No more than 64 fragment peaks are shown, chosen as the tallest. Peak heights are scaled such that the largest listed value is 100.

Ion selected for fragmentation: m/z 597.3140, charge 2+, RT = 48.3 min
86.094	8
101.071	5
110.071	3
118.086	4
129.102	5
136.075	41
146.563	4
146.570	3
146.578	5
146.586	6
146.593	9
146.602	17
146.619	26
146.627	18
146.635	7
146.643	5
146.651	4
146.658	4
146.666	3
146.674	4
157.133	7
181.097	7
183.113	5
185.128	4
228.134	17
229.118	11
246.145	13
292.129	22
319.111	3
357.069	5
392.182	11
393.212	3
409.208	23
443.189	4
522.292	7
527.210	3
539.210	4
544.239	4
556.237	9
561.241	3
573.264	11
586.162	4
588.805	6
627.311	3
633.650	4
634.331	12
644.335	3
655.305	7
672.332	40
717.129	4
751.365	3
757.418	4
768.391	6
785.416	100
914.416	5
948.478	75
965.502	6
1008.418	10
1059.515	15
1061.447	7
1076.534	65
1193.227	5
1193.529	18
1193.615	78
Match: KTDNNVIYQV (99%)
Modified residues: none | Share of listed intensity explained: 69% | Backbone bonds with an ion: 5 of 9 | Organism: Homo sapiens | Neutral mass: 1192.613 Da
Fragment ions:
86.094	8 "immonium L/I"
101.071	5 "immonium Q"
110.071	3 "?"
118.086	4 "y1"
129.102	5 "?"
136.075	41 "immonium Y"
146.563	4 "?"
146.570	3 "?"
146.578	5 "?"
146.586	6 "?"
146.593	9 "?"
146.602	17 "?"
146.619	26 "?"
146.627	18 "?"
146.635	7 "?"
146.643	5 "?"
146.651	4 "?"
146.658	4 "?"
146.666	3 "?"
146.674	4 "?"
157.133	7 "?"
181.097	7 "?"
183.113	5 "?"
185.128	4 "?"
228.134	17 "y2-H2O"
229.118	11 "y2-NH3"
246.145	13 "y2"
292.129	22 "internal YQ"
319.111	3 "?"
357.069	5 "?"
392.182	11 "y3-NH3"
393.212	3 "b7(2+)"
409.208	23 "y3"
443.189	4 "internal DNNV"
522.292	7 "y4"
527.210	3 "?"
539.210	4 "?"
544.239	4 "?"
556.237	9 "b5-NH3"
561.241	3 "?"
573.264	11 "b5"
586.162	4 "?"
588.805	6 "?"
627.311	3 "?"
633.650	4 "?"
634.331	12 "?"
644.335	3 "a6"
655.305	7 "b6-NH3"
672.332	40 "b6"
717.129	4 "?"
751.365	3 "?"
757.418	4 "a7"
768.391	6 "b7-NH3"
785.416	100 "b7"
914.416	5 "?"
948.478	75 "b8"
965.502	6 "?"
1008.418	10 "?"
1059.515	15 "b9-NH3"
1061.447	7 "?"
1076.534	65 "b9"
1193.227	5 "?"
1193.529	18 "?"
1193.615	78 "parent"

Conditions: The sample was prepared from Homo sapiens. Experimental condition: run type: fraction series; strain: SK-N-MC expressing HLA-A*02:01; material: cells; health: Ewing sarcoma; treatment: untreated; extract: HLA class I peptides (bb7.2 immunoprecipitation); fraction: 7. Sample preparation did not include digestion with a protease. The peptides were measured on Orbitrap Fusion.